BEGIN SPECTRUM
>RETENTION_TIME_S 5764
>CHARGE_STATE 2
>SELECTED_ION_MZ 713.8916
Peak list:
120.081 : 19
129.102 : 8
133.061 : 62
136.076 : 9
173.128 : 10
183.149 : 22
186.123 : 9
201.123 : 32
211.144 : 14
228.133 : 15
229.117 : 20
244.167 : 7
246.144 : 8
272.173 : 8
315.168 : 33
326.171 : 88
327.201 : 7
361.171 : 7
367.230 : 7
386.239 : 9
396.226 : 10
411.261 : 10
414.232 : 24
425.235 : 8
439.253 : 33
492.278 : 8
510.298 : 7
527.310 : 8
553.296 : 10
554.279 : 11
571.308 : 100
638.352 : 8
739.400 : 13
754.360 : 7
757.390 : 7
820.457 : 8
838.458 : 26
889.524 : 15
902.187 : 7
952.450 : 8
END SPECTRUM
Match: SLNVLETVPIDLN
ID confidence: secure
Other contenders: n/a
Precursor error: -2.0 ppm | Share of listed intensity explained: 79% | Backbone bonds with an ion: 7 of 12 | Organism: Sordaria macrospora | Stretches of unproven order: S1-L2, L5-V8, P9-I10
Identified fragments: y1 = 133.061, y2 = 246.144, y3 = 361.171, y5 = 571.308, b2 = 201.123, b3 = 315.168, b4 = 414.232, y2-H2O = 228.133, y2-NH3 = 229.117, y5-H2O = 553.296, y5-NH3 = 554.279, b4-H2O = 396.226, b6-H2O = 638.352, b7-H2O = 739.400, b8-H2O = 838.458, a2 = 173.128, a4 = 386.239, int(PI-CO) = 183.149, int(PI) = 211.144, int(PID) = 326.171, int(LNV) = 327.201, int(TVPI) = 411.261, int(PIDL) = 439.253

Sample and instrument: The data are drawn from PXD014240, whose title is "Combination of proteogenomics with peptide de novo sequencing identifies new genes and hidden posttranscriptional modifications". Taxonomy: Sordaria macrospora. For digestion, trypsin was used.